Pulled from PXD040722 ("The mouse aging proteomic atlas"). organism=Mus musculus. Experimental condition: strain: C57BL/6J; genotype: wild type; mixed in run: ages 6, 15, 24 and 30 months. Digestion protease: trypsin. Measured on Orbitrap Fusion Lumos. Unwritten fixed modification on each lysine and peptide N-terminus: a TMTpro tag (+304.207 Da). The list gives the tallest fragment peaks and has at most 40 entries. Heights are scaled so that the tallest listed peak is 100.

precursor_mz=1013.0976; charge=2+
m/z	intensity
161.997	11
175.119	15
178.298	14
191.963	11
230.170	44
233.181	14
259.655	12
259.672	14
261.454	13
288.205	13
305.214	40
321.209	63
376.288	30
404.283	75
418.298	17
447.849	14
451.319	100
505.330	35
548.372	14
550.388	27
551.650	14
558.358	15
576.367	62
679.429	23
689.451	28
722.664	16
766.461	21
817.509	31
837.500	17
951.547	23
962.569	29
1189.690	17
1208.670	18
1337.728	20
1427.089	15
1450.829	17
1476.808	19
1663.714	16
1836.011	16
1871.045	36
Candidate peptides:
- VTALQSGINASEVK: 0.99
Modified residues: only the fixed ones
Calculated monoisotopic mass: 2024.1763 Da
Precursor mass error: +2.1 ppm
Matched intensity: 54%
Bond coverage: 11 of 13
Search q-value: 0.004
Observed mass: 2024.181 Da
Termini: one end was not made by the enzyme
Interpreted peaks: 451.32 [y1], 550.39 [y2], 679.43 [y3], 766.46 [y4], 837.50 [y5], 951.55 [y6], 1208.67 [y9], 404.28 [b1], 505.33 [b2], 576.37 [b3], 689.45 [b4], 817.51 [b5], 558.36 [b3-H2O], 376.29 [a1], 548.37 [a3], 305.21 [whole tag]